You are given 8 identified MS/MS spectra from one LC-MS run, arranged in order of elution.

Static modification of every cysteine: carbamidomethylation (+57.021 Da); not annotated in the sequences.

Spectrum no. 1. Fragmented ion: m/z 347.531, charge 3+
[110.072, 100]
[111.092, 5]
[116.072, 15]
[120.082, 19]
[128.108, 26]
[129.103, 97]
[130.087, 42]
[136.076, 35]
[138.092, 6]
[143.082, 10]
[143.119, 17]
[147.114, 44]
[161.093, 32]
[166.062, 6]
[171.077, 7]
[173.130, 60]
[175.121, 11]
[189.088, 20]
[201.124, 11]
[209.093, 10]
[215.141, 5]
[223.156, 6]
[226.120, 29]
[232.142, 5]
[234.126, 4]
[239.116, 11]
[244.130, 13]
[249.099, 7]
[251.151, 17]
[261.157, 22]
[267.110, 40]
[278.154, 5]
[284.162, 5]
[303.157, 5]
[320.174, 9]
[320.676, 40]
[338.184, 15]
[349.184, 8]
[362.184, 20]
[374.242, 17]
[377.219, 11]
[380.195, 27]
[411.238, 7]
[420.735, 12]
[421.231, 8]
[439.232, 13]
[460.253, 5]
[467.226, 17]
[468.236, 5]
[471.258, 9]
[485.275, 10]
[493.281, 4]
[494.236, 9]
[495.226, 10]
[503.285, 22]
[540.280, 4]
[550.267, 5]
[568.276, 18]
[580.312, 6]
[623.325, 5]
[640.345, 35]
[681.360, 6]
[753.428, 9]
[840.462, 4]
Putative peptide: VTSLHELNK, 99%
Bonds covered: 8 of 8 | Species: Candida albicans | Observed mass: 1039.571 Da | Order not shown by the fragments: none
Peak labels:
110.072	imm(H)
129.103	y1-18
173.130	a2
147.114	y1
130.087	y1-17
320.676	y5(2+)
267.110	internal HE
640.345	y5
161.093	internal TS-28
380.195	internal LHE
261.157	y2
503.285	y4
362.184	internal LHE-18
189.088	internal TS
251.151	internal LH
374.242	y3
467.226	internal SLHE
338.184	internal SLH
244.130	y2-17
439.232	internal TSLH
420.735	y7(2+)
201.124	b2
239.116	internal HE-28
377.219	y6(2+)
485.275	y4-18
471.258	y8(2+)
753.428	y6
320.174	internal SLH-18
494.236	internal HELN
249.099	internal HE-18
171.077	internal TS-18
223.156	internal LH-28
840.462	y7
493.281	internal LHEL

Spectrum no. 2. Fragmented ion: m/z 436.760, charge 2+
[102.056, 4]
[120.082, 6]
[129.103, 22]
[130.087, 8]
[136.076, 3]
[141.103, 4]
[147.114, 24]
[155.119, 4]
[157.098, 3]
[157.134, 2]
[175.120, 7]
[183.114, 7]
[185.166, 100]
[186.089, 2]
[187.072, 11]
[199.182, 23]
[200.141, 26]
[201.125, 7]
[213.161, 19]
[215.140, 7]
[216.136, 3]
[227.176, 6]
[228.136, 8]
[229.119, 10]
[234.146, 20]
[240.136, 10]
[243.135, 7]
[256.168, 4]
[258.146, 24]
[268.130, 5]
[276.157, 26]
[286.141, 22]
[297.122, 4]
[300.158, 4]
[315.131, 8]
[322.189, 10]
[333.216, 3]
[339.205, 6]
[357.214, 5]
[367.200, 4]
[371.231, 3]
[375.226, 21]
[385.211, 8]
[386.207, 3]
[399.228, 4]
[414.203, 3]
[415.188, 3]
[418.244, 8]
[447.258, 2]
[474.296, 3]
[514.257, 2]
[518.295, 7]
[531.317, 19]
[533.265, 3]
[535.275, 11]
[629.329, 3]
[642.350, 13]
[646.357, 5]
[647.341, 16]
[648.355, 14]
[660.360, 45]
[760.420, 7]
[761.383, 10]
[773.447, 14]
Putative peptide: VIEGVVEK, 99%
Bonds covered: 7 of 7 | Species: Candida albicans | Observed mass: 871.505 Da | Order not shown by the fragments: none
Peak labels:
185.166	a2
660.360	y6
276.157	y2
258.146	y2-18
147.114	y1
286.141	internal EGV
129.103	y1-18
375.226	y3
531.317	y5
213.161	b2
773.447	y7
642.350	y6-18
187.072	internal EG
229.119	internal VE
130.087	y1-17
385.211	internal EGVV
201.125	internal VE-28
243.135	internal IE
215.140	internal IE-28
268.130	internal EGV-18
357.214	y3-18
256.168	internal GVV
300.158	internal IEG
102.056	imm(E)
399.228	b4
474.296	y4
371.231	a4
157.098	internal GV

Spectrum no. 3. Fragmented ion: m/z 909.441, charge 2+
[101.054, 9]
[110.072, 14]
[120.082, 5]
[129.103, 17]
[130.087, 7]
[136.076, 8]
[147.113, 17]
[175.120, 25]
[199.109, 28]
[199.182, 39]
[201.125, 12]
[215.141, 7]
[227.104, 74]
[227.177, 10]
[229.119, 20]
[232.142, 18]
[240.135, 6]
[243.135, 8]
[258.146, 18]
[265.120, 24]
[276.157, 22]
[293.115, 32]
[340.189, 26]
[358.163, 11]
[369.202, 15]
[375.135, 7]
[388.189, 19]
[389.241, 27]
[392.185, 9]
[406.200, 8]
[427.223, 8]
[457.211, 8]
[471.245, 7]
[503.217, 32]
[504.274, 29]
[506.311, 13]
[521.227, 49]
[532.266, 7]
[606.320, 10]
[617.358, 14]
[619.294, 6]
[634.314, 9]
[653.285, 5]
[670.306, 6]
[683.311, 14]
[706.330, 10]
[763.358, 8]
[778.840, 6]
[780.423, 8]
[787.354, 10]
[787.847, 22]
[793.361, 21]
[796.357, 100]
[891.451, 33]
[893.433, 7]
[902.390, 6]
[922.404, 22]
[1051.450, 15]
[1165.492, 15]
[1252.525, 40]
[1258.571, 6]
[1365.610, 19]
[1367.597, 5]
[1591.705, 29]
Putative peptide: IIPELSNEESSSYHGR, 99%
Bonds covered: 13 of 15 | Species: Candida albicans | Observed mass: 1816.867 Da | Order not shown by the fragments: P3-E4
Peak labels:
796.357	y14(2+)
227.104	internal PE
1252.525	y11
199.182	a2
1591.705	y14
199.109	internal PE-28
340.189	internal IPE
175.120	y1
922.404	y8
787.847	y14-17(2+)
793.361	y7
1365.610	y12
232.142	y2
1051.450	y9
369.202	y3
1165.492	y10
683.311	y12(2+)
110.072	imm(H)
201.125	internal LS
227.177	b2
787.354	y14-18(2+)
706.330	y6
243.135	internal EL
136.076	imm(Y)
427.223	internal PELS
532.266	y4
215.141	internal EL-28
619.294	y5
670.306	internal PELSNE

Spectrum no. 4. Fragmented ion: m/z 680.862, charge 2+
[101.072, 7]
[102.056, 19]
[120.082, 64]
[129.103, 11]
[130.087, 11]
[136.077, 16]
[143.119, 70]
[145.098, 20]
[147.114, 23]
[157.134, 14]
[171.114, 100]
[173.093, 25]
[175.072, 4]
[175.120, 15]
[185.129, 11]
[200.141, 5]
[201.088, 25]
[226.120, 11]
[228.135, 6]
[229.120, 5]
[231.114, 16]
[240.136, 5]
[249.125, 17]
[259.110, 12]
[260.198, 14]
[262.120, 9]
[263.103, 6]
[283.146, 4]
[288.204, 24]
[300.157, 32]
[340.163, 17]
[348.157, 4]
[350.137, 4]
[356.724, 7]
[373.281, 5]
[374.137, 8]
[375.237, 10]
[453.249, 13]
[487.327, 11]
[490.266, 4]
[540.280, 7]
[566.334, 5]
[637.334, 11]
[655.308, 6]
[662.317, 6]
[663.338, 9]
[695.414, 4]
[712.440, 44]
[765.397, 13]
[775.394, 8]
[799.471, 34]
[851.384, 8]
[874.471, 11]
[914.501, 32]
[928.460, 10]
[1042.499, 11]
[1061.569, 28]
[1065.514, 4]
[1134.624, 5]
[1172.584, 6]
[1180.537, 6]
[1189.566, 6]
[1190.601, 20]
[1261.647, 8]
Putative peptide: VAEFDSPQNLLK, 99%
Bonds covered: 10 of 11 | Species: Candida albicans | Observed mass: 1359.709 Da | Order not shown by the fragments: P7-Q8
Peak labels:
171.114	b2
143.119	a2
120.082	imm(F)
712.440	y6
799.471	y7
914.501	y8
300.157	b3
1061.569	y9
201.088	internal AE
147.114	y1
102.056	imm(E)
340.163	internal PQN
260.198	y2
453.249	internal PQNL
129.103	y1-18
487.327	y4
130.087	y1-17
226.120	internal PQ
1261.647	y11
356.724	y6(2+)
101.072	imm(Q)
263.103	internal FD
228.135	internal NL
200.141	internal NL-28
373.281	y3
566.334	internal PQNLL
348.157	internal AEF
350.137	internal FDS
695.414	y6-17
Probably mixed in: TAFNYQFDSIR [z=2] - b2 173.093, y1 175.120, y2 288.204, y3 375.237, y4 490.266, y5 637.334, y6 765.397, y7 928.460, y8 1042.499, y9 1189.566

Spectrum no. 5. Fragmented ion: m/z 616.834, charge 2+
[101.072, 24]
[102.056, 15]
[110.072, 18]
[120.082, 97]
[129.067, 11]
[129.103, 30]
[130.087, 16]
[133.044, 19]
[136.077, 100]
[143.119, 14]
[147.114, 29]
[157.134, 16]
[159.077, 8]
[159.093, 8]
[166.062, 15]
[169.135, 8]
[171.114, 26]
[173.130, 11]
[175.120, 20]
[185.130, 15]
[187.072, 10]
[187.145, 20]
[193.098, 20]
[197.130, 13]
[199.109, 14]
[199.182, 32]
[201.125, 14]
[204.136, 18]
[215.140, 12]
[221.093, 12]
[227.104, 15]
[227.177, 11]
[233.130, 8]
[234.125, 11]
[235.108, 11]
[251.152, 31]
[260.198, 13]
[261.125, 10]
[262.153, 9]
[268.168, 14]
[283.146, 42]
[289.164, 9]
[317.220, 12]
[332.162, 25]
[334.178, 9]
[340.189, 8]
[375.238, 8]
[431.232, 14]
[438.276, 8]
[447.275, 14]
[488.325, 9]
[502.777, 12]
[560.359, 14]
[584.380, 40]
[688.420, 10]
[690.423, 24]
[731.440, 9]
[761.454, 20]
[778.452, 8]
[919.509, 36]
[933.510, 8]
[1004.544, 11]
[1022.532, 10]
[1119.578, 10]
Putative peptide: LGEDSFPGLIGK, 99%
Bonds covered: 7 of 11 | Species: Candida albicans | Observed mass: 1231.653 Da | Order not shown by the fragments: D4-F6, P7-L9
Peak labels:
120.082	imm(F)
584.380	y6
129.103	y1-18
147.114	y1
171.114	b2
332.162	internal SFP
204.136	y2
130.087	y1-17
102.056	imm(E)
268.168	internal PGL
143.119	a2
317.220	y3
1119.578	y11
438.276	internal PGLIG
933.510	y9

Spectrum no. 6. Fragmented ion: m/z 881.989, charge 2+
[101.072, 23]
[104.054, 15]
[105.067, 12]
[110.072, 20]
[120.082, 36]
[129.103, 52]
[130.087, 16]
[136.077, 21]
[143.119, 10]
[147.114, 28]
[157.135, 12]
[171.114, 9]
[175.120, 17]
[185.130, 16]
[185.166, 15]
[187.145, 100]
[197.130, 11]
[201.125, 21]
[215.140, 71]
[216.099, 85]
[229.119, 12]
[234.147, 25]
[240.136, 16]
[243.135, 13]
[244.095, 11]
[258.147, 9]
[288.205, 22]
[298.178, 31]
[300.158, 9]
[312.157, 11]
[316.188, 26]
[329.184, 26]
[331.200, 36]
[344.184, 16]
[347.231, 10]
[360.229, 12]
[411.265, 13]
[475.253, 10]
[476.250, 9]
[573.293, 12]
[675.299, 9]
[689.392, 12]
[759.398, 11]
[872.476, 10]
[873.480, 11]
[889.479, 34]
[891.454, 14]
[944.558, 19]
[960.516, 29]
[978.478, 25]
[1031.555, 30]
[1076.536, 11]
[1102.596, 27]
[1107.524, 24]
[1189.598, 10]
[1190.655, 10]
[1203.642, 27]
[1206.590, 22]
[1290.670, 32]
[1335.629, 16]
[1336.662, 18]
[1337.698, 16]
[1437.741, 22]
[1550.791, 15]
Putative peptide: KESLDFVGAELVQLSK, 99%
Bonds covered: 7 of 15 | Species: Candida albicans | Observed mass: 1761.963 Da | Order not shown by the fragments: K1-E2, S3-D5, F6-V7, G8-E10, L11-Q13
Peak labels:
129.103	y1-18
120.082	imm(F)
147.114	y1
234.147	y2
101.072	imm(Q)
944.558	y9
240.136	b2-18
130.087	y1-17
573.293	b5
1076.536	b10
873.480	precursor-17(2+)
347.231	y3
258.147	b2
Probably mixed in: IAMNESMLLADIEPSK [z=2] - b2 185.130, y3 331.200, y7 759.398, y8 872.476, y11 1203.642

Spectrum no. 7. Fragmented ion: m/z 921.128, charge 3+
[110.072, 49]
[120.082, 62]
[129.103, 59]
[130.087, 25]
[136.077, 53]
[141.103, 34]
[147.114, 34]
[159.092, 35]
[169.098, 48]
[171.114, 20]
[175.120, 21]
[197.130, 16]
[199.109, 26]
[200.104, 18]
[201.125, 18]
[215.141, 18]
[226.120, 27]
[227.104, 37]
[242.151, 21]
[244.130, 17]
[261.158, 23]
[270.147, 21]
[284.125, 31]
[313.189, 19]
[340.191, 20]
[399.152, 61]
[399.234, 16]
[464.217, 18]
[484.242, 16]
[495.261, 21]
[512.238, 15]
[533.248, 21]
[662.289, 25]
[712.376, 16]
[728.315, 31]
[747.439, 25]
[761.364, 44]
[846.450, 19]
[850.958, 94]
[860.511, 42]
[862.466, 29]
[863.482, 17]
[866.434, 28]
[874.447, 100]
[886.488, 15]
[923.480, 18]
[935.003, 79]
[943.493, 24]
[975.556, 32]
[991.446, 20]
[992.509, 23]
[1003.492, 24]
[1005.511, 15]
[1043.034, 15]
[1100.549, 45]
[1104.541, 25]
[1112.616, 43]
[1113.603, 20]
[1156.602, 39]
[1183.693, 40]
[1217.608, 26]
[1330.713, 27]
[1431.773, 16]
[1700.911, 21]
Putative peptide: RFNDEVLPELANFNVHLEESFNK, 90%
Bonds covered: 10 of 22 | Species: Candida albicans | Observed mass: 2760.362 Da | Order not shown by the fragments: R1-D4, P8-E9, L10-V15, L17-E19, S20-F21
Peak labels:
874.447	b7
120.082	imm(F)
129.103	y1-18
110.072	imm(H)
1100.549	b9
761.364	b6
147.114	y1
866.434	y7
662.289	b5
130.087	y1-17
1003.492	y8
992.509	y17-17(2+)
261.158	y2
495.261	y4
533.248	b4
340.191	internal LPE
846.450	a7
244.130	y2-17

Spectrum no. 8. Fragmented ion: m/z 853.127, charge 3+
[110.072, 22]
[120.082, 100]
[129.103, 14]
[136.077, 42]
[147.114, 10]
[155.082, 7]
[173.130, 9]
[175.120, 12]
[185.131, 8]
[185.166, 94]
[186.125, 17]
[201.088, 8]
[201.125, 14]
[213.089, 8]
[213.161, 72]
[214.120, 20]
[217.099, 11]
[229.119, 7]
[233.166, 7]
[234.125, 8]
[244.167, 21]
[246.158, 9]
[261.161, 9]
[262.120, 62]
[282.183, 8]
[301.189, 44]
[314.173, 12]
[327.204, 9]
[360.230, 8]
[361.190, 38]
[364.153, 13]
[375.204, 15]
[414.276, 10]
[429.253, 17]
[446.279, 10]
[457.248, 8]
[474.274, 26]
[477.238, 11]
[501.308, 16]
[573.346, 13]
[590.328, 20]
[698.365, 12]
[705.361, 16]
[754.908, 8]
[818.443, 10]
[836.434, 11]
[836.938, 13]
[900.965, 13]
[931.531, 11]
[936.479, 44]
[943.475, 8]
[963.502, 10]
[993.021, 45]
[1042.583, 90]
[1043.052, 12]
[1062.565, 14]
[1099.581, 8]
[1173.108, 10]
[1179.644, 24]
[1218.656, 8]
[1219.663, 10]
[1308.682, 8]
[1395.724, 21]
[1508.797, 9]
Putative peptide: VLFNVIAEYLSEHPTTLESIGPK, 99%
Bonds covered: 17 of 22 | Species: Candida albicans | Observed mass: 2556.359 Da | Order not shown by the fragments: V1-L2, P14-E18
Peak labels:
120.082	imm(F)
185.166	a2
1042.583	y10
213.161	b2
262.120	internal FN
993.021	y18(2+)
301.189	y3
936.479	y17(2+)
136.077	imm(Y)
361.190	internal FNV
474.274	b4
1179.644	y11
110.072	imm(H)
244.167	y2
1395.724	y13
590.328	y11(2+)
214.120	internal NV
186.125	internal NV-28
501.308	y5
375.204	internal LFN
201.125	internal LS
129.103	y1-18
836.938	y15(2+) isotope
364.153	internal AEY
900.965	y16(2+)
573.346	b5
698.365	y13(2+)
314.173	internal IAE
836.434	y15(2+)
477.238	internal IAEY
446.279	a4
1173.108	y21(2+)
147.114	y1
414.276	y4
261.161	internal LF
327.204	internal NVI
173.130	internal LS-28
1508.797	y14
1308.682	y12
234.125	internal FN-28
185.131	internal IA
360.230	b3
201.088	internal AE
457.248	b4-17
754.908	y14(2+)
1099.581	y20(2+)
233.166	internal LF-28
155.082	internal GP

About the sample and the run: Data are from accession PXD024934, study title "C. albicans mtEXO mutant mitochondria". Species: Candida albicans. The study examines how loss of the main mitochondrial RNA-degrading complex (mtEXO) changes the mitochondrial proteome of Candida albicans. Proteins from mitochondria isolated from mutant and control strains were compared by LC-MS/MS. The digesting enzyme was trypsin. Measured on LTQ Orbitrap Elite (HCD).